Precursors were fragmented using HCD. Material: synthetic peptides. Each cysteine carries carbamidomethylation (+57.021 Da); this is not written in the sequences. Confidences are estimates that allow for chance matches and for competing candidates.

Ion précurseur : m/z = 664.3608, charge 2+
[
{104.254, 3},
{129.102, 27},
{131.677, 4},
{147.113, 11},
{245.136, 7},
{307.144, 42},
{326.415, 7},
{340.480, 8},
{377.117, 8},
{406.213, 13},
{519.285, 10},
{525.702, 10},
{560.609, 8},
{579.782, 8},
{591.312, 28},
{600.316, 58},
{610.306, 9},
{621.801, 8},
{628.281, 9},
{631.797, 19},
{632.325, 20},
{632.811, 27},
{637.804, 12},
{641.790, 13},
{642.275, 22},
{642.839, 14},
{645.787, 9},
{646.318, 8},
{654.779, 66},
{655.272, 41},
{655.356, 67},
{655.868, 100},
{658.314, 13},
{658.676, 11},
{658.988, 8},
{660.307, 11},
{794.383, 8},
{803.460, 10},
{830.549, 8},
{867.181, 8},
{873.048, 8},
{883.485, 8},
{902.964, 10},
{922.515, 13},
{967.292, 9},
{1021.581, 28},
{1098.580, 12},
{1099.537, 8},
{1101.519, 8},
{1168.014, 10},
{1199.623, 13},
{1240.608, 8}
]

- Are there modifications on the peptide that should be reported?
  No reportable modification.

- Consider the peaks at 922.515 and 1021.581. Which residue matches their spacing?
  Delta = 99.066; match: valine (V) (residue mass 99.068).

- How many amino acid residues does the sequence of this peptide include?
  11 residues.

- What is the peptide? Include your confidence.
  KTSQNLHLVCK
Estimated probability: 99%

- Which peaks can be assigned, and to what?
  129.102 y1-H2O+, 147.113 y1+, 307.144 y2+, 406.213 y3+, 591.312 b10++, 600.316 y10++, 655.356 precursor-H2O++, 883.485 y7+, 922.515 b8+, 1021.581 b9+, 1098.580 y9+, 1199.623 y10+

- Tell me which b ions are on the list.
  b8, b9 and b10.

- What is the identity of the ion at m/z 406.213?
  The ion y3+ accounts for m/z 406.213: the last 3 residues (VCK), charge 1+.

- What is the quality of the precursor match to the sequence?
  Calculated m/z 664.3612 implies an error of -0.6 ppm.